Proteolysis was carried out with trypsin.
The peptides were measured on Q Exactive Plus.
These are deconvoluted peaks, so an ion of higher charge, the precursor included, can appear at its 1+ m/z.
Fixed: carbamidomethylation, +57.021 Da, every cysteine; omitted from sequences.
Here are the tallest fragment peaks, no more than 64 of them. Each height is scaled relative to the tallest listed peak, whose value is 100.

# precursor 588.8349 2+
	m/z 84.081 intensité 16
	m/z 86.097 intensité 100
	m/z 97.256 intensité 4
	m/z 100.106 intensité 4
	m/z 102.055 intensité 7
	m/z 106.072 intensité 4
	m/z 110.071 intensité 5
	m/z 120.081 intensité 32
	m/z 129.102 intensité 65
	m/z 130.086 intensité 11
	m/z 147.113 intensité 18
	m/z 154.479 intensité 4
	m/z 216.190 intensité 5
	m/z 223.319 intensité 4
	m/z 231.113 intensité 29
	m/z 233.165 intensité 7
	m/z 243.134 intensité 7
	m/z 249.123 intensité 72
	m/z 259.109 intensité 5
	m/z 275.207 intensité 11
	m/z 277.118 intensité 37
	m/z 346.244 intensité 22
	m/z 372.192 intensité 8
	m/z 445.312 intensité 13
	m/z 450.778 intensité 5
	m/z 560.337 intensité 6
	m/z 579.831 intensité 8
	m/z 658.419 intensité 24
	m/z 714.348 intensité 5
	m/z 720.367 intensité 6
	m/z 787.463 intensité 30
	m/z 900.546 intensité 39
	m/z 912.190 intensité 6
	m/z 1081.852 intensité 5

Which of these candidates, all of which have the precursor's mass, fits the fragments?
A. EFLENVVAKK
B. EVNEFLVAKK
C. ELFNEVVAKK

It is A, EFLENVVAKK. How many b and y ions does each candidate match? 9 for A, 4 for B and 6 for C.

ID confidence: 0.99
Identified fragments: imm(K-NH3) (84.081), imm(L/I) (86.097), a1 (102.055), imm(F) (120.081), y1-H2O (129.102), y1-NH3 (130.086), y1 (147.113), int LE (243.134), a2 (249.123), b2-H2O (259.109), y2 (275.207), b2 (277.118), y3 (346.244), b3-H2O (372.192), y4 (445.312), y8++ (450.778), precursor-H2O++ (579.831), y6 (658.419), b6-H2O (714.348), y7 (787.463), y8 (900.546)